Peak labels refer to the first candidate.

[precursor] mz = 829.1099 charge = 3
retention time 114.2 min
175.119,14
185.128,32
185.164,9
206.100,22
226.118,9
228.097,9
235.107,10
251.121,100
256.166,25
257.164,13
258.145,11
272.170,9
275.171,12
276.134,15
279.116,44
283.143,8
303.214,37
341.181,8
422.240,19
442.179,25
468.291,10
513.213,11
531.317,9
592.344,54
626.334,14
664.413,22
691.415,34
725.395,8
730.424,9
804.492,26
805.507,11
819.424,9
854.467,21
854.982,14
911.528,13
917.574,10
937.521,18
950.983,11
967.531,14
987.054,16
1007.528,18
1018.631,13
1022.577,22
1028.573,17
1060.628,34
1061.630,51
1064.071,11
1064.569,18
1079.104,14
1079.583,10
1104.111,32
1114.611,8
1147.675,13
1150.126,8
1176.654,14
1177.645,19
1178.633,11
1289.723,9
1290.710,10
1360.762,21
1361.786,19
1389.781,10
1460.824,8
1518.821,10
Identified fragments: 251.121 a2, 592.344 y5, 279.116 b2, 691.415 y6, 1104.111 y19++, 804.492 y7, 442.179 b3, 1022.577 y18++, 422.240 y3, 1177.645 y20++, 937.521 y16++, 987.054 y17++, 276.134 FQ internal, 1018.631 y9, 1147.675 y10, 275.171 y2, 513.213 b4, 258.145 y2-NH3, 917.574 y8, 235.107 YA internal
Interpretation: MFYAVNQLENKETLLVGLFQK
Est. probability: 0.99
PTMs: none | Chemical formula: C115H181N27O32S | Mass error: -0.3 ppm | Intensity explained: 43% | Bond coverage: 13 of 20 | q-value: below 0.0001 | Protein match: Probable cytosol aminopeptidase (pepA, A0ABN3ZFQ5) | Protein positions: 1-21 | Measured neutral mass: 2484.308 Da | Order not shown by the fragments: N6-K11, G17-L18, Q20-K21
Probable co-eluting peptide: ALAATSFLTFVALDPNGKPVPVPR (3+), giving 175.119 y1, 185.128 b2, 256.166 b3, 272.170 y2, 468.291 y4, 664.413 y6, 1060.628 y10, 1518.821 b15

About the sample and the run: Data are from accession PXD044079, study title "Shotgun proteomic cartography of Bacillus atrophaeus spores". The origin of the sample is Bacillus atrophaeus ATCC 9372. Sample details: strain: ATCC 9372; material: spores; extract: SDS-PAGE single band, trypsin digest. Protease: trypsin. MS used: Q Exactive HF.